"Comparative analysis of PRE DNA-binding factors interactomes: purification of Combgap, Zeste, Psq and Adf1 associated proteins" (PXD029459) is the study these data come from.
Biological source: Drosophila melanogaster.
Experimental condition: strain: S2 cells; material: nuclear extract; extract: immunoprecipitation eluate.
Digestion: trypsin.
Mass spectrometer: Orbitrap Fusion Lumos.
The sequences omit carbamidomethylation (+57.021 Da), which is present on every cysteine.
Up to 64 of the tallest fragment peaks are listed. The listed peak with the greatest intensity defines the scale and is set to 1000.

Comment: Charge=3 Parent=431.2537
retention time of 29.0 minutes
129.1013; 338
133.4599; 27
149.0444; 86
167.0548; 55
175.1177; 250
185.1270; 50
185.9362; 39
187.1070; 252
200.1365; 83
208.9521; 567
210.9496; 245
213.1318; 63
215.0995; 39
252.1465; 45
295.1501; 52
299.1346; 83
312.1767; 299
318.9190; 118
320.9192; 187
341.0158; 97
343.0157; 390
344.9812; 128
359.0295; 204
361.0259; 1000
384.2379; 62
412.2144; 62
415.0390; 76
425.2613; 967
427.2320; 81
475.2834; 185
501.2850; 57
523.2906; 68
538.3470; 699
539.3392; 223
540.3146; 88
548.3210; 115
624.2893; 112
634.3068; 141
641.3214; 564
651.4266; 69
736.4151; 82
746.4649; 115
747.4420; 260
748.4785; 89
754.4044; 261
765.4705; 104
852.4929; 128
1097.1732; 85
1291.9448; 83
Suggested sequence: DVKPSNILLHR
How sure: almost certain
Matched intensity: 47%
Cleavages seen: 9 of 10
Organism: Drosophila melanogaster
Neutral mass: 1290.739 Da
Residues whose order the peaks leave open: D1-V2
Annotated peaks: y1 175.1177 | a2 187.1070 | y3^2+ 213.1318 | b2 215.0995 | y2-17 295.1501 | int PSN 299.1346 | y2 312.1767 | int PSNI 412.2144 | y3 425.2613 | y8^2+ 475.2834 | y4 538.3470 | y9^2+ 539.3392 | b6-17 624.2893 | b6 641.3214 | y5 651.4266 | b7 754.4044 | y6 765.4705 | y7 852.4929